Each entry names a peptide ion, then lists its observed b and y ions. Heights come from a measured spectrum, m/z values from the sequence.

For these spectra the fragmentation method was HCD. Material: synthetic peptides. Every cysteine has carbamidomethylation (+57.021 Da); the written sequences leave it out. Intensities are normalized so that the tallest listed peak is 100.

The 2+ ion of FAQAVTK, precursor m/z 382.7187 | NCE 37
147.113 72 y1
219.113 17 b2
248.160 100 y2
347.171 8 b3
347.229 26 y3
418.266 24 y4
546.325 11 y5
617.362 19 y6

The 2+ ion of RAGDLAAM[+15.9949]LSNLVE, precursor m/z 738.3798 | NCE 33
148.060 12 y1
247.129 27 y2
285.167 1 b3
328.180 6 b7^2
360.213 2 y3
400.194 11 b4
401.697 52 b8^2
458.239 23 b9^2
474.256 1 y4
501.755 14 b10^2
513.278 6 b5
558.777 10 b11^2
584.315 14 b6
615.319 100 b12^2
655.352 20 b7
664.853 1 b13^2
674.372 1 y6
802.388 29 b8
915.472 11 b9
1002.504 6 b10
1116.547 26 b11
1229.631 15 b12
1328.699 1 b13

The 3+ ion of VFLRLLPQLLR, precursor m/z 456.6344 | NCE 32
175.119 18 y1
201.147 1 y3^2
247.144 7 b2
258.668 3 b4^2
288.203 9 y2
313.703 25 y5^2
315.210 3 b5^2
360.228 1 b3
371.752 1 b6^2
401.287 24 y3
420.279 1 b7^2
504.837 6 y8^2
516.329 17 b4
529.346 23 y4
561.380 91 y9^2
626.398 82 y5
629.413 23 b5
634.914 100 y10^2
739.482 3 y6
742.497 24 b6
852.567 5 y7
967.609 2 b8

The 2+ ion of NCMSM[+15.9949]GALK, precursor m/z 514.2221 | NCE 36
147.113 49 y1
260.197 32 y2
275.081 66 b2
311.665 8 y6^2
331.234 7 y3
388.255 49 y4
406.121 6 b3
535.291 22 y5
622.323 100 y6
753.363 48 y7

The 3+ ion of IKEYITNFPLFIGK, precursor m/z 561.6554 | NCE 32
147.113 14 y1
159.113 1 y3^2
204.134 21 y2
242.186 8 b2
317.218 20 y3
337.715 41 y6^2
371.229 5 b3
374.716 2 b6^2
411.250 6 y7^2
431.737 2 b7^2
464.287 29 y4
505.271 6 b8^2
534.292 11 b4
577.371 23 y5
647.376 7 b5
674.424 100 y6
748.424 7 b6
785.437 6 y13^2
821.492 11 y7
862.467 23 b7
935.535 6 y8
1009.535 5 b8